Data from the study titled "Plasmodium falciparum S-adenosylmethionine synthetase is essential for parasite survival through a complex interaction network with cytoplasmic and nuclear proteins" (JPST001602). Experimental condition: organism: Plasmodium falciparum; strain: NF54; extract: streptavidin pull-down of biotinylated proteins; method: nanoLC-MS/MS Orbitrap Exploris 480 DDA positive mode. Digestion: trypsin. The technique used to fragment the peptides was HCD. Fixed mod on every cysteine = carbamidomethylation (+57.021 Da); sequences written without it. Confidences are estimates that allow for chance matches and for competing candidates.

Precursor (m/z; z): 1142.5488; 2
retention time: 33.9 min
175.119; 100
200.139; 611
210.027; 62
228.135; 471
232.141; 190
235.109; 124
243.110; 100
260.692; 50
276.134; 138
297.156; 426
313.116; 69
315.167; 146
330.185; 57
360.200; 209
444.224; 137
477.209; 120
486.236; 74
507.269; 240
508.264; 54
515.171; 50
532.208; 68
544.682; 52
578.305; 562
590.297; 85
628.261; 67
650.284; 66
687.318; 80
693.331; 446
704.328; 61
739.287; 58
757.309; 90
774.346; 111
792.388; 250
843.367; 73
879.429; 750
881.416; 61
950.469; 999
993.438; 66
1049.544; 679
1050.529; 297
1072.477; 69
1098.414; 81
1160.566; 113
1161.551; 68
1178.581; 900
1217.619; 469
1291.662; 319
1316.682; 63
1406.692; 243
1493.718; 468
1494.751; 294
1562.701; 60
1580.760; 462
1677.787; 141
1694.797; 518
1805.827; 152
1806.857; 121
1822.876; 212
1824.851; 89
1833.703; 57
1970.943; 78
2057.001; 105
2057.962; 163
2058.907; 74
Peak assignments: [(175.12, "y1 +R"), (232.14, "y2 +G"), (360.20, "y3 +Q"), (507.27, "y4 +F"), (578.31, "y5 +A"), (693.33, "y6 +D"), (792.39, "y7 +V"), (879.43, "y8 +S"), (950.47, "y9 +A"), (1049.54, "y10 +V"), (1178.58, "y11 +E"), (1291.66, "y12 +I"), (1406.69, "y13 +D"), (1493.72, "y14 +S"), (1580.76, "y15 +S"), (1694.80, "y16 +N"), (1822.88, "y17 +Q"), (228.14, "b2 +NI"), (315.17, "b3 +S"), (590.30, "b5 +FQ"), (704.33, "b6 +N"), (993.44, "b9 +SSD"), (1160.57, "y11-H2O"), (1161.55, "y11-NH3"), (1677.79, "y16-NH3"), (1805.83, "y17-NH3"), (297.16, "b3-H2O"), (444.22, "b4-H2O"), (687.32, "b6-NH3"), (774.35, "b7-NH3"), (200.14, "a2"), (235.11, "int SF"), (243.11, "int QN"), (276.13, "int FQ"), (477.21, "int SFQN")]
Matches:
- NISFQNSSDIEVASVDAFQGR (prob. 0.99)
Modifications: none
Formula: C97H150N28O36
Calculated monoisotopic mass: 2283.0768 Da
Error: +2.8 ppm
Matched intensity: 78%
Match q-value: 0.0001
Neutral mass: 2283.083 Da
Order not fixed by the main ion series: N1-I2